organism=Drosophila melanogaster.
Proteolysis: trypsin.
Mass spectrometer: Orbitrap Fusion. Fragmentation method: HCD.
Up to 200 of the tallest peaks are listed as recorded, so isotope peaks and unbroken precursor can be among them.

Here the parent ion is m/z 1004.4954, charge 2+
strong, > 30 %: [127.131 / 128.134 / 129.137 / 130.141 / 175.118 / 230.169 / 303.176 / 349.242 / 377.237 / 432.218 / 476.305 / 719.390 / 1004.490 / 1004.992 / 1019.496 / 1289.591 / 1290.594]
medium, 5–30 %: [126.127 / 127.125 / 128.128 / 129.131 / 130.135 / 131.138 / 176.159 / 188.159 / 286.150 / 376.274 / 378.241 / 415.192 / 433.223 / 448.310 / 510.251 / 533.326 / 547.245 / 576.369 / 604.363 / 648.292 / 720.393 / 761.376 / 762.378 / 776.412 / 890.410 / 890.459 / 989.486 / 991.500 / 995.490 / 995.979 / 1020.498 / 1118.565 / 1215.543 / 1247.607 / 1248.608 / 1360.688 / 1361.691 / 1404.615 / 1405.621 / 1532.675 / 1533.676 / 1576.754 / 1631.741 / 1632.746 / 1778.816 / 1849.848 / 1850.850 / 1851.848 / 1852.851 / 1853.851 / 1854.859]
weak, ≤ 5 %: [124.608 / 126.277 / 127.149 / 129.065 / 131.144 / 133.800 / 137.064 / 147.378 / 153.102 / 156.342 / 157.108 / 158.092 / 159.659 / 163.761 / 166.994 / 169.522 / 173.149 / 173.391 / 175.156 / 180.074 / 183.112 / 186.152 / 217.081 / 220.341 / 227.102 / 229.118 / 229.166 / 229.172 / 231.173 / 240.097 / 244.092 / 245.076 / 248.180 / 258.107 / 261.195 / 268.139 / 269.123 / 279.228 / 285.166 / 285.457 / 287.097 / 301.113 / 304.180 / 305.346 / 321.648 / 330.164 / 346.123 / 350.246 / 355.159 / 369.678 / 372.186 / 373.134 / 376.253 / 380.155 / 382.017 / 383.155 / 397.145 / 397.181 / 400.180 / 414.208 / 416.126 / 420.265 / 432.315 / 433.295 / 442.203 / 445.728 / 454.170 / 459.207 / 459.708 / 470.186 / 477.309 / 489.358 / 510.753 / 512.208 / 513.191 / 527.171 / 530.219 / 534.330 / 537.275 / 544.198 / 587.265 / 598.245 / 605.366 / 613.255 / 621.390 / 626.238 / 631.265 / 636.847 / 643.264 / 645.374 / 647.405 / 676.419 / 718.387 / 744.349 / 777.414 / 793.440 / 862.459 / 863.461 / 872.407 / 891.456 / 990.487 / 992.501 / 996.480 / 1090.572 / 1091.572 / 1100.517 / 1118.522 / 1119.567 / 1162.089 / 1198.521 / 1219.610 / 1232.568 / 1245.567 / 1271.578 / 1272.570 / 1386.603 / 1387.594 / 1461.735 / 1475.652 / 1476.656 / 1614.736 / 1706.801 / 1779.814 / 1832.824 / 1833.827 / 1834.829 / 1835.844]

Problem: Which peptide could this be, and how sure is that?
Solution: (+229.16)-FVGADGNEVELTDEQR [near certain]

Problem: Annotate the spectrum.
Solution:
126.127: reporter
127.125: reporter
127.131: reporter
128.128: reporter
128.134: reporter
129.065: int GA
129.131: reporter
129.137: reporter
130.135: reporter
130.141: reporter
131.138: reporter
131.144: reporter
157.108: y1-H2O
158.092: y1-NH3
175.118: y1
217.081: int TD
229.118: int EV
230.169: whole tag
231.173: whole tag isotope
240.097: int EQ-H2O
244.092: int NE
245.076: int DE
258.107: int EQ
285.166: y2-H2O
286.150: y2-NH3
287.097: int DGN
301.113: int GNE
303.176: y2
304.180: y2 isotope
330.164: int LTD
346.123: int TDE
349.242: a1
350.246: a1 isotope
373.134: int DEQ
377.237: b1
378.241: b1 isotope
400.180: int GNEV
414.208: y3-H2O
415.192: y3-NH3
432.218: y3
433.223: y3 isotope
448.310: a2
459.207: int ELTD
476.305: b2
477.309: b2 isotope
530.219: y4-NH3
533.326: b3
534.330: b3 isotope
547.245: y4
576.369: a4
604.363: b4
605.366: b4 isotope
631.265: y5-NH3
648.292: y5
719.390: b5
720.393: b5 isotope
744.349: y6-NH3
761.376: y6
762.378: y6 isotope
776.412: b6
777.414: b6 isotope
862.459: a7
872.407: y7-H2O
890.410: y7
890.459: b7
891.456: b7 isotope
989.486: y8
990.487: y8 isotope
991.500: a8
992.501: a8 isotope
995.490: precursor-H2O^2+
995.979: precursor-NH3^2+
996.480: precursor-NH3^2+ isotope
1004.490: precursor^2+
1004.992: precursor^2+ isotope
1019.496: b8
1020.498: b8 isotope
1090.572: a9
1091.572: a9 isotope
1100.517: y9-H2O
1118.522: y9
1118.565: b9
1119.567: b9 isotope
1215.543: y10-NH3
1219.610: a10
1232.568: y10
1247.607: b10
1248.608: b10 isotope
1271.578: y11-H2O
1272.570: y11-NH3
1289.591: y11
1290.594: y11 isotope
1360.688: b11
1361.691: b11 isotope
1386.603: y12-H2O
1387.594: y12-NH3
1404.615: y12
1405.621: y12 isotope
1461.735: b12
1475.652: y13
1476.656: y13 isotope
1532.675: y14
1533.676: y14 isotope
1576.754: b13
1631.741: y15
1632.746: y15 isotope

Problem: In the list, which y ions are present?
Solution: y1, y2, y3, y4, y5, y6, y7, y8, y9, y10, y11, y12, y13, y14 and y15.

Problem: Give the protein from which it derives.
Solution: Centrosome-associated zinc finger protein Cp190 (Cp190, Q24478), residues 669 to 684.

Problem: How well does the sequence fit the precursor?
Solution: The calculated m/z is 1004.4947, so the error is +0.7 ppm.